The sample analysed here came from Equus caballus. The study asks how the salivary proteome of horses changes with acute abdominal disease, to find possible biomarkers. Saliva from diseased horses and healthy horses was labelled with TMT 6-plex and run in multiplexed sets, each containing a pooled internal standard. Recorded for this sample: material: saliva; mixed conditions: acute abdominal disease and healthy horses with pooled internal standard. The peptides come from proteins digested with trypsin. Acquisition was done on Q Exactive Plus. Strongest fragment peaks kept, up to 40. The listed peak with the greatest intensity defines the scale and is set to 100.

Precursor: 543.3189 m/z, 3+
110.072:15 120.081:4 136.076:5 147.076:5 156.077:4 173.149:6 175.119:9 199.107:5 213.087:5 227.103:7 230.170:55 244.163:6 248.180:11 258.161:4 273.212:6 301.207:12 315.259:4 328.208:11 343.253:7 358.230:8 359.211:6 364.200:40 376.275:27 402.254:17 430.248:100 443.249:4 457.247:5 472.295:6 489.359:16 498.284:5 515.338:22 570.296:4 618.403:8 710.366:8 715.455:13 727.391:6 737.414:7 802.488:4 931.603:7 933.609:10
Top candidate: [TMT6plex]-REPDVSPELK[TMT6plex]
Chance of being right: 50%
Lower-ranked matches: [TMT6plex]-REPDVSPEIK[TMT6plex] (prob. 50%)
Precursor neutral mass: 1626.935 Da
Interpreted peaks (best match): 230.170 is cleaved tag, 258.161 is b2^2, 358.230 is y4^2, 364.200 is b4^2, 376.275 is y1, 457.247 is b6^2, 489.359 is y2, 498.284 is b2-NH3, 570.296 is b8^2, 618.403 is y3, 710.366 is b4-NH3, 715.455 is y4, 727.391 is b4, 802.488 is y5